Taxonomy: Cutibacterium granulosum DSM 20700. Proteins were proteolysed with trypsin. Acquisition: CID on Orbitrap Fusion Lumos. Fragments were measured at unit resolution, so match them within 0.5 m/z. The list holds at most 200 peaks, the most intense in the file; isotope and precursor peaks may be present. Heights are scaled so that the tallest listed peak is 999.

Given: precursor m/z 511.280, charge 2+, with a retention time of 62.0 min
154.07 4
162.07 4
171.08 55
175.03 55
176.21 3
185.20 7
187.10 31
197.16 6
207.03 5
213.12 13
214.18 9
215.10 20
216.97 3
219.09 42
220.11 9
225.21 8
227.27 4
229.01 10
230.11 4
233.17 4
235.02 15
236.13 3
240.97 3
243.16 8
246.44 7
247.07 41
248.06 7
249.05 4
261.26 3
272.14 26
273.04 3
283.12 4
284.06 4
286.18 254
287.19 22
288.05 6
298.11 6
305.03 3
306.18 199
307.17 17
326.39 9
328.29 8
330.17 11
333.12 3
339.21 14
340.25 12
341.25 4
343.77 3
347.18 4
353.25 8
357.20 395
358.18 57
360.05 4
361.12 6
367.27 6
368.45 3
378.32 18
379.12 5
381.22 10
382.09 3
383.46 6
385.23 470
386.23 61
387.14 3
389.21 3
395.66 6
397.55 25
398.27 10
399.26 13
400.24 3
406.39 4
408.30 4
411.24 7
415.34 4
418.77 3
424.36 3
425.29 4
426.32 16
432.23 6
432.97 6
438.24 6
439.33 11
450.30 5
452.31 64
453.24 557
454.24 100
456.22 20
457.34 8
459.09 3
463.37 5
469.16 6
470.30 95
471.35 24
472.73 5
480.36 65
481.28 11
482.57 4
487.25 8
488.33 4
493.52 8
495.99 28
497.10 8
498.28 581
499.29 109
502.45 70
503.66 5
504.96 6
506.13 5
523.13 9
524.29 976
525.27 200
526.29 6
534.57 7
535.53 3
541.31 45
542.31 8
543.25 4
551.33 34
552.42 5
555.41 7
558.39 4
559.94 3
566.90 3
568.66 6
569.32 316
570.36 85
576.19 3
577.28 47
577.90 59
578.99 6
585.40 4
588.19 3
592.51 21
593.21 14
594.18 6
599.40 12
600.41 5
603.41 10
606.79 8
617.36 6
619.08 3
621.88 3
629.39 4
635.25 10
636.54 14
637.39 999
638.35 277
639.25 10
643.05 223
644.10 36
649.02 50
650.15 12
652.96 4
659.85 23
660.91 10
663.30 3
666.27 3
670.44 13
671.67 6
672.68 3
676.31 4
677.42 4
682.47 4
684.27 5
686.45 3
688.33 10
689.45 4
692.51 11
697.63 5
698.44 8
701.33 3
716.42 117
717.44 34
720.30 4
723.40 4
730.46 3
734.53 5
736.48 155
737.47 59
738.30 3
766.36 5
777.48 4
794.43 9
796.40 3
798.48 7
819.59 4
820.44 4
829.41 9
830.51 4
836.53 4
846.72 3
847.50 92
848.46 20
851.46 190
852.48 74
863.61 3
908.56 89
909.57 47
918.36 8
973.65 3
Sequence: LGDVLAFMR (confidence 99%)
Modified residues: none
Monoisotopic mass: 1020.5426 Da
Bond coverage: 8 of 8
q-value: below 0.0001
Precursor neutral mass: 1020.545 Da
Peaks accounted for:
171.08 → b2
175.03 → y1
286.18 → b3
306.18 → y2
357.20 → a4
385.23 → b4
386.23 → b4 isotope
453.24 → y3
454.24 → y3 isotope
470.30 → a5
480.36 → b5-H2O
481.28 → b5-H2O isotope
498.28 → b5
499.29 → b5 isotope
502.45 → p-H2O²⁺
524.29 → y4
525.27 → y4 isotope
541.31 → a6
551.33 → b6-H2O
552.42 → b6-H2O isotope
569.32 → b6
570.36 → b6 isotope
637.39 → y5
638.35 → y5 isotope
716.42 → b7
717.44 → b7 isotope
736.48 → y6
737.47 → y6 isotope
847.50 → b8
848.46 → b8 isotope
851.46 → y7
852.48 → y7 isotope
908.56 → y8
909.57 → y8 isotope